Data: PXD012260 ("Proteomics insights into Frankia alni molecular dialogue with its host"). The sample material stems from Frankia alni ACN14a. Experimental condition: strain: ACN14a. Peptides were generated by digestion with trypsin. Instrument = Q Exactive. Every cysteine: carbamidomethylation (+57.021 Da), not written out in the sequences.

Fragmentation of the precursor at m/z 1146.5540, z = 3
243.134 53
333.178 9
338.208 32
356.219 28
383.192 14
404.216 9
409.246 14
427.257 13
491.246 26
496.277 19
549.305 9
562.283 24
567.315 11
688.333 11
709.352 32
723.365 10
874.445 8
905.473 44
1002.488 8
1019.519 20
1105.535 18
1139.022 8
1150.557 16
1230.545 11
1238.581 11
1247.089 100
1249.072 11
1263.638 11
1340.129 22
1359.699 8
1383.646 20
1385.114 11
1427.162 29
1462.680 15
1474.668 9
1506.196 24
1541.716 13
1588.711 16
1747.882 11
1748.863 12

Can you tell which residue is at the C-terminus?
Lysine, written K.

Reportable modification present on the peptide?
No, none to report.

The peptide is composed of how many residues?
32 amino acid residues.

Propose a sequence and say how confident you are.
EILASASSWPADEAFDRQAEIMNPVFASADAK - 99%

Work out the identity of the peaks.
243.134 = b2; 333.178 = y3; 338.208 = b3-18; 356.219 = b3; 404.216 = y4; 409.246 = b4-18; 427.257 = b4; 491.246 = y5; 496.277 = b5-18; 562.283 = y6; 567.315 = b6-18; 688.333 = y13-17(2+); 709.352 = y7; 723.365 = y14-18(2+); 874.445 = y16(2+); 905.473 = y9; 1002.488 = y10-17; 1019.519 = y10; 1105.535 = y20(2+); 1150.557 = y11; 1238.581 = y23-17(2+); 1247.089 = y23(2+); 1263.638 = y12; 1340.129 = y24(2+); 1383.646 = y25(2+); 1427.162 = y26(2+); 1462.680 = y27(2+); 1506.196 = y28(2+); 1541.716 = y29(2+); 1747.882 = y16

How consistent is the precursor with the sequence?
The theoretical value, m/z 1146.5488, yields a relative error of +4.5 ppm.

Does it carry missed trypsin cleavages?
n = 1; after R17.

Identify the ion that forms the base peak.
The signal at m/z 1247.089 corresponds to y23(2+), namely the last 23 residues (PADEAFDRQAEIMNPVFASADAK), charge 2+.